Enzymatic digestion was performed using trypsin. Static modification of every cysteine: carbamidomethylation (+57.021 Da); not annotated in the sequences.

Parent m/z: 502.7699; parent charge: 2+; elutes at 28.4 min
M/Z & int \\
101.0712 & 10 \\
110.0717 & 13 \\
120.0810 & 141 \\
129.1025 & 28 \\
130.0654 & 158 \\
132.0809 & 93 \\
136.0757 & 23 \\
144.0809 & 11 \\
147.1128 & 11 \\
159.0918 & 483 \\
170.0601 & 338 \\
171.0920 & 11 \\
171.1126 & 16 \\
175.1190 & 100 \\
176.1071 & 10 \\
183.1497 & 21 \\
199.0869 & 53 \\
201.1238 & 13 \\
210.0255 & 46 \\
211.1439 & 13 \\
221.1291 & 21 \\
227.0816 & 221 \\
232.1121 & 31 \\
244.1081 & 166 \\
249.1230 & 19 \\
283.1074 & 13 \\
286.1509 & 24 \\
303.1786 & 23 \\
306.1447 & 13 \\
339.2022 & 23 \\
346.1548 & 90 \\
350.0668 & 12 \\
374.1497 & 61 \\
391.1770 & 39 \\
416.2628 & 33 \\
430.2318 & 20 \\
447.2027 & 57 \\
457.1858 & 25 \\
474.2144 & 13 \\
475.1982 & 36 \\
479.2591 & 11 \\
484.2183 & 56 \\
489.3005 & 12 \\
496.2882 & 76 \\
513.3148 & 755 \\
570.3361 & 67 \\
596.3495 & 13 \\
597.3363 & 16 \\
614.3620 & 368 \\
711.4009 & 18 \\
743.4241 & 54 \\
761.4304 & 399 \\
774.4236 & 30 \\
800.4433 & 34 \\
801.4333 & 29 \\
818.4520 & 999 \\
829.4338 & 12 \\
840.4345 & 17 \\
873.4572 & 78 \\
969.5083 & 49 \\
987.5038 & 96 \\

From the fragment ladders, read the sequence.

The neutral mass calculated from the precursor m/z 502.7699 and charge 2+ is 1003.525 Da.

y ladder, read from the C-terminal end, beginning with water plus a proton (19.018):
y1 175.1190: +156.1012 = R
y2 303.1786: +128.0596 = Q
y3 416.2628: +113.0842 = L/I
y4 513.3148: +97.0520 = P
y5 614.3620: +101.0472 = T
y6 761.4304: +147.0684 = F
y7 818.4520: +57.0216 = G
Remaining mass between the last y ion and MH+: 186.08 = W

Reading from the N-terminal end, the b series starts at a proton (1.007):
b2 244.1081: +243.1008 = possibly D + Q, or E + N, or G + W (order not shown)
b3 391.1770: +147.0689 = F

Spectrum assigned to WGFTPLQR (calc. 1003.524 Da). Note that the steps do not separate L from I.

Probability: 0.99
Annotation: immonium Q (101.0712), immonium F (120.0810), immonium W (159.0918), y1 (175.1190), internal PL-CO (183.1497), internal PL (211.1439), internal FT-CO (221.1291), b2 (244.1081), internal FT (249.1230), y2-NH3 (286.1509), y2 (303.1786), internal GFT (306.1447), internal PLQ (339.2022), b3 (391.1770), y3 (416.2628), b4-H2O (474.2144), y4-NH3 (496.2882), y4 (513.3148), y5-H2O (596.3495), y5-NH3 (597.3363), y5 (614.3620), y6-H2O (743.4241), y6 (761.4304), y7-H2O (800.4433), y7-NH3 (801.4333), y7 (818.4520)